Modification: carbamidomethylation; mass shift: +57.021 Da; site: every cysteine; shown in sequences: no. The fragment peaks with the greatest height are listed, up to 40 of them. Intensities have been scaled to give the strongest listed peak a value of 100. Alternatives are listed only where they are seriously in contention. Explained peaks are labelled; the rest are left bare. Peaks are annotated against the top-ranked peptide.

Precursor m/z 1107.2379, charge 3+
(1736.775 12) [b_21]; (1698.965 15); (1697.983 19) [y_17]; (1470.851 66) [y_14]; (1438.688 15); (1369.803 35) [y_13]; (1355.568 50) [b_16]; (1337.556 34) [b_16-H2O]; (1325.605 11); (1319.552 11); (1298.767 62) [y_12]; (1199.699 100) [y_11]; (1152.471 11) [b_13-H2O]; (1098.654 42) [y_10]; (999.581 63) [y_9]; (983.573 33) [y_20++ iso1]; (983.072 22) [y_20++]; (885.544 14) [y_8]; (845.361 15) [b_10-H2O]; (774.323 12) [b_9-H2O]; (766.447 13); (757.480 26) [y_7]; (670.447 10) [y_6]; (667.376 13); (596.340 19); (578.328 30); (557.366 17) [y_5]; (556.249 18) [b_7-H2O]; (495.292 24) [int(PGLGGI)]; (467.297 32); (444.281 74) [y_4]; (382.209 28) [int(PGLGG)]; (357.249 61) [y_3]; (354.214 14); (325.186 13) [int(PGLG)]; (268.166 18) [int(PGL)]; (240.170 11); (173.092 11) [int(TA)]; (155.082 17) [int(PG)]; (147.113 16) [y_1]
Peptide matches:
* GGLGTGMSMAGSYGGAPGLGGITAVTVNQSLLSPLK	90%
Modified residues: none
Chemical formula: C143H239N39O47S2
Matched intensity: 83%
Backbone bonds with an ion: 16 of 35
Neutral mass: 3318.692 Da
Order not fixed by the main ion series: G1-A16, P17-L19, P34-L35

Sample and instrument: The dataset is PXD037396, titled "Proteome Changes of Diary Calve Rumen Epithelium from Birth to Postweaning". The biological material was derived from Bos taurus. Conditions of this sample: strain: Holstein; material: rumen epithelium. Enzyme: trypsin. Mass spectrometer Q Exactive HF, fragmentation HCD.